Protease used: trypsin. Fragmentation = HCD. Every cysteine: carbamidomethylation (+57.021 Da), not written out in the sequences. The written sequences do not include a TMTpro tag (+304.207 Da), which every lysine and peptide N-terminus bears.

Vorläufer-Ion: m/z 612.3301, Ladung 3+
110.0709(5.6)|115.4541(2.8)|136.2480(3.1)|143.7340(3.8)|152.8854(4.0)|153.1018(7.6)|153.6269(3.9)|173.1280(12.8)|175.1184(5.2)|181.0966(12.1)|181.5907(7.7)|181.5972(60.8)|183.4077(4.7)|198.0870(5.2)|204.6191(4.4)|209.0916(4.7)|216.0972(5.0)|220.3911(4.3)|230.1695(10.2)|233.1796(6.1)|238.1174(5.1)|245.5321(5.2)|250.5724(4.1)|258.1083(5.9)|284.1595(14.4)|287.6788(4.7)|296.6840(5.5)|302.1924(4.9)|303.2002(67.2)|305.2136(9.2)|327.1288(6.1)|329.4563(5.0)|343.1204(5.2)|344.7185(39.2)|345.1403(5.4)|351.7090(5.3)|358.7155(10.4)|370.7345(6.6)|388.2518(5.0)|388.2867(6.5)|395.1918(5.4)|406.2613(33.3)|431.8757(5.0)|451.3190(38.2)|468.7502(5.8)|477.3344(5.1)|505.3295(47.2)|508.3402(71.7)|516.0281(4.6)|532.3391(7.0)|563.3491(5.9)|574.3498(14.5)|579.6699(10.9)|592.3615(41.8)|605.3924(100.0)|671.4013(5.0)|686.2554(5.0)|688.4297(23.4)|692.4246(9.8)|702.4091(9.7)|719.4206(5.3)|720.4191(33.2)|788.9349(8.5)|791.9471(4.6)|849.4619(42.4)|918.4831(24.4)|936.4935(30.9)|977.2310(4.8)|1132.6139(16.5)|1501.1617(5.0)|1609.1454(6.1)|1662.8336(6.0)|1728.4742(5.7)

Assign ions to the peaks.
198.0870 -> SQ-H2O internal; 216.0972 -> SQ internal; 258.1083 -> QE internal; 303.2002 -> y3++; 305.2136 -> cleaved tag; 327.1288 -> SQE-H2O internal; 344.7185 -> y4-H3PO4++; 345.1403 -> SQE internal; 406.2613 -> b1; 451.3190 -> y1; 477.3344 -> a2; 505.3295 -> b2; 508.3402 -> y2; 574.3498 -> b3-H2O; 579.6699 -> precursor-H3PO4+++; 592.3615 -> b3; 605.3924 -> y3; 688.4297 -> y4-H3PO4; 692.4246 -> a4; 702.4091 -> b4-H2O; 720.4191 -> b4; 849.4619 -> b5; 918.4831 -> b6-H2O; 936.4935 -> b6; 1132.6139 -> b8-H3PO4

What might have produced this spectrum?
TVSQESLT(ph)PGK
P(correct): 99%

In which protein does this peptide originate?
Nexilin (Nexn, Q7TPW1), residues 294 to 304.

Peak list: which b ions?
b1, b2, b3, b4, b5 and b6.